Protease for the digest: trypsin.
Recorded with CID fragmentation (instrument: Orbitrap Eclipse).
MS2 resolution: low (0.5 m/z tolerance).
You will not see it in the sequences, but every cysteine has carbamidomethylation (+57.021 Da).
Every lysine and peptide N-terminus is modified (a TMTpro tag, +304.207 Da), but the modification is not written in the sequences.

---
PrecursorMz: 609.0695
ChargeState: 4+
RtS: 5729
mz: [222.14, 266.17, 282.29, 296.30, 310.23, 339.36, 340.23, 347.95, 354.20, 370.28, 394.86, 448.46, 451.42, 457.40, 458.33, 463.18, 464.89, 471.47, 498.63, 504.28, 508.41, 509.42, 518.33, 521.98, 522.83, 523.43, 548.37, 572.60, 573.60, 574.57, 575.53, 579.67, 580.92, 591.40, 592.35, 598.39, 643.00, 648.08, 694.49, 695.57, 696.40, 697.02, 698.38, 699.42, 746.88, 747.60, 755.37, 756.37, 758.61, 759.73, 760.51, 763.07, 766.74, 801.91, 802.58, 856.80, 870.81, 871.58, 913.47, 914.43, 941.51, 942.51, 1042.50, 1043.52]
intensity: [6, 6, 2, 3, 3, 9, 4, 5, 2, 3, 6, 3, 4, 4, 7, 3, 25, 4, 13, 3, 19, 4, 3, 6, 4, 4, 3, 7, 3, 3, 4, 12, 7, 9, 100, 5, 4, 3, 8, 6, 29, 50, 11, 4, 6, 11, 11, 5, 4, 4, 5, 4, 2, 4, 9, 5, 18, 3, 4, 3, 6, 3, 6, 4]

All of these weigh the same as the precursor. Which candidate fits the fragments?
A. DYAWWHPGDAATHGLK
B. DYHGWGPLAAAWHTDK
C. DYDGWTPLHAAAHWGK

Option: C; peptide: DYDGWTPLHAAAHWGK.

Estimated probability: 99%
What each peak is:
mz,ion
451.42,y1
464.89,y10³⁺
498.63,y11³⁺
508.41,y2
509.42,y2 isotope
579.67,y13³⁺
591.40,y8²⁺
648.08,y9²⁺
694.49,y3
696.40,y10²⁺
698.38,b3
699.42,b3 isotope
755.37,b4
756.37,b4 isotope
801.91,b12²⁺
870.81,b13²⁺
941.51,b5
942.51,b5 isotope
1042.50,b6
1043.52,b6 isotope